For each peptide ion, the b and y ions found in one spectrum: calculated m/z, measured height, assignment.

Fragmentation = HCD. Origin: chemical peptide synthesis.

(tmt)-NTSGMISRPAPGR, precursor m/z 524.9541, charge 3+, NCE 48
175.119; 58 (y1)
232.140; 7 (y2)
329.193; 41 (y3)
344.213; 27 (b1)
400.230; 15 (y4)
427.254; 7 (y8^2)
445.261; 18 (b2)
497.283; 100 (y5)
521.285; 5 (y10^2)
532.293; 21 (b3)
538.790; 6 (b8^2)
589.314; 96 (b4)
615.325; 6 (y12^2)
622.835; 7 (b10^2)
699.872; 8 (b12^2)
720.355; 43 (b5)
833.439; 9 (b6)

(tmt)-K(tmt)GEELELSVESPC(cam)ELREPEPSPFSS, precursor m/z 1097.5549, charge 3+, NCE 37
193.082; 3 (y2)
294.218; 1 (b1^2)
340.150; 3 (y3)
387.250; 7 (b3^2)
437.203; 21 (y4)
451.771; 26 (b4^2)
508.313; 20 (b5^2)
524.235; 2 (y5)
572.834; 100 (b6^2)
587.428; 7 (b1)
621.288; 8 (y6)
629.376; 50 (b7^2)
644.450; 2 (b2)
672.892; 62 (b8^2)
722.427; 8 (b9^2)
773.492; 4 (b3)
786.948; 25 (b10^2)
830.464; 7 (b11^2)
847.383; 3 (y8)
902.535; 8 (b4)
1015.619; 6 (b5)
1023.527; 1 (b14^2)
1132.527; 4 (y10)
1144.661; 14 (b6)
1158.120; 2 (b16^2)
1222.641; 2 (b17^2)
1245.611; 6 (y11)
1257.745; 5 (b7)
1335.688; 5 (b19^2)
1344.777; 4 (b8)
1374.654; 2 (y12)
1427.731; 2 (b21^2)
1443.846; 1 (b9)
1534.684; 2 (y13)
1572.889; 3 (b10)
1631.737; 8 (y14)
1718.769; 3 (y15)
1847.812; 2 (y16)

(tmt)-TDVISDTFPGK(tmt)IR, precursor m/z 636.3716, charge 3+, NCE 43
175.119; 31 (y1)
288.203; 4 (y2)
331.218; 9 (b1)
400.271; 12 (y5^2)
446.245; 100 (b2)
473.805; 3 (y6^2)
524.329; 7 (y7^2)
545.313; 58 (b3)
658.397; 18 (b4)
702.482; 4 (y4)
745.429; 5 (b5)
799.535; 25 (y5)
860.456; 31 (b6)
946.604; 5 (y6)
961.504; 4 (b7)
1047.651; 10 (y7)
1108.572; 1 (b8)
1162.678; 3 (y8)
1249.710; 8 (y9)
1362.794; 3 (y10)

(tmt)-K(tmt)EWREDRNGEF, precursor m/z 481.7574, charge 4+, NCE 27
166.086; 35 (y1)
294.218; 3 (b1^2)
353.555; 8 (b4^3)
358.739; 100 (b2^2)
396.569; 8 (b5^3)
434.912; 26 (b6^3)
451.779; 5 (b3^2)
486.945; 4 (b7^3)
586.981; 8 (b10^3)
604.776; 74 (y9^2)
622.294; 7 (y5)
866.364; 3 (y7)

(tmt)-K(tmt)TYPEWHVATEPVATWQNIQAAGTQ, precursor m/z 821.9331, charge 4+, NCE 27
147.076; 100 (y1)
248.124; 20 (y2)
305.146; 13 (y3)
376.183; 7 (y4)
447.220; 7 (y5)
524.298; 13 (b9^3)
575.278; 7 (y6)
600.994; 27 (b11^3)
666.368; 13 (b13^3)
690.047; 13 (b14^3)
700.890; 13 (b7^2)
723.730; 7 (b15^3)
750.424; 13 (b8^2)
785.943; 13 (b9^2)
828.442; 13 (b17^3)
866.457; 13 (b18^3)
900.988; 20 (b11^2)
1034.567; 13 (b14^2)

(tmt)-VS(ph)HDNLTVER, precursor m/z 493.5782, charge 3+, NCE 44
175.119; 100 (y1)
304.162; 24 (y2)
317.152; 2 (b3^2)
329.239; 33 (b1)
403.230; 39 (y3)
431.687; 3 (b5^2)
496.237; 1 (b2)
504.278; 68 (y4)
617.362; 19 (y5)
731.405; 15 (y6)
846.432; 9 (y7)

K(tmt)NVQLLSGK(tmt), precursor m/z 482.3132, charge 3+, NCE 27
286.192; 14 (b3^2)
317.210; 4 (y4^2)
350.221; 27 (b4^2)
376.276; 10 (y1)
406.763; 37 (b5^2)
433.297; 47 (y2)
463.305; 8 (b6^2)
472.308; 40 (b2)
506.821; 4 (b7^2)
520.329; 100 (y3)
571.377; 20 (b3)
633.413; 47 (y4)
699.435; 28 (b4)
746.497; 16 (y5)
812.519; 11 (b5)
874.556; 2 (y6)

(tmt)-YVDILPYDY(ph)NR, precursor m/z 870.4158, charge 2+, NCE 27
175.119; 16 (y1)
393.234; 28 (b1)
492.302; 23 (b2)
532.192; 50 (y3)
607.329; 87 (b3)
647.219; 4 (y4)
720.413; 38 (b4)
833.497; 100 (b5)
907.335; 85 (y6)
1020.419; 25 (y7)
1133.503; 53 (y8)
1208.640; 26 (b8)
1248.530; 15 (y9)
1347.598; 14 (y10)
1565.713; 6 (b10)

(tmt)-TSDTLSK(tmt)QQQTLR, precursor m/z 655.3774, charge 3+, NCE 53
175.119; 100 (y1)
288.203; 17 (y2)
331.218; 24 (b1)
389.251; 8 (y3)
418.250; 12 (b2)
517.309; 3 (y4)
533.277; 82 (b3)
596.353; 3 (b7^2)
634.325; 29 (b4)
645.368; 4 (y5)
747.409; 8 (b5)
773.426; 3 (y6)
834.441; 6 (b6)

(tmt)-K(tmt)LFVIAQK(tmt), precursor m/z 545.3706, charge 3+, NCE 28
252.671; 2 (y2^2)
288.189; 3 (y3^2)
294.218; 12 (b1^2)
344.731; 2 (y4^2)
350.760; 22 (b2^2)
376.276; 27 (y1)
394.266; 2 (y5^2)
424.294; 84 (b3^2)
473.828; 100 (b4^2)
504.334; 33 (y2)
530.370; 77 (b5^2)
565.889; 41 (b6^2)
575.371; 70 (y3)
587.428; 4 (b1)
629.918; 14 (b7^2)
688.456; 50 (y4)
700.512; 3 (b2)
787.524; 23 (y5)
847.581; 6 (b3)
934.592; 13 (y6)
946.649; 10 (b4)
1047.676; 6 (y7)
1059.733; 7 (b5)
1130.770; 3 (b6)

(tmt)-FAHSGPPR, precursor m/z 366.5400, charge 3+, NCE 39
175.119; 24 (y1)
185.116; 2 (y3^2)
272.172; 15 (y2)
293.171; 7 (b3^2)
325.672; 1 (y6^2)
336.687; 5 (b4^2)
365.198; 4 (b5^2)
369.224; 14 (y3)
377.239; 99 (b1)
413.724; 2 (b6^2)
426.246; 32 (y4)
448.276; 100 (b2)
513.278; 44 (y5)
585.335; 2 (b3)
650.337; 2 (y6)

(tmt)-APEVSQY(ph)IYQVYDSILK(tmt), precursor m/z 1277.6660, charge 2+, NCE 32
301.207; 100 (b1)
376.276; 68 (y1)
398.260; 2 (b2)
489.360; 45 (y2)
527.303; 40 (b3)
602.444; 11 (y3)
626.371; 43 (b4)
689.476; 71 (y4)
713.403; 15 (b5)
804.503; 18 (y5)
841.462; 13 (b6)
967.566; 37 (y6)
1066.635; 15 (y7)
1084.491; 11 (b7)
1194.693; 12 (y8)
1197.575; 13 (b8)
1357.756; 16 (y9)
1360.639; 7 (b9)
1470.841; 6 (y10)
1488.697; 8 (b10)
1587.766; 5 (b11)
1713.870; 3 (y11)
1750.829; 1 (b12)
1865.856; 5 (b13)
1928.961; 4 (y13)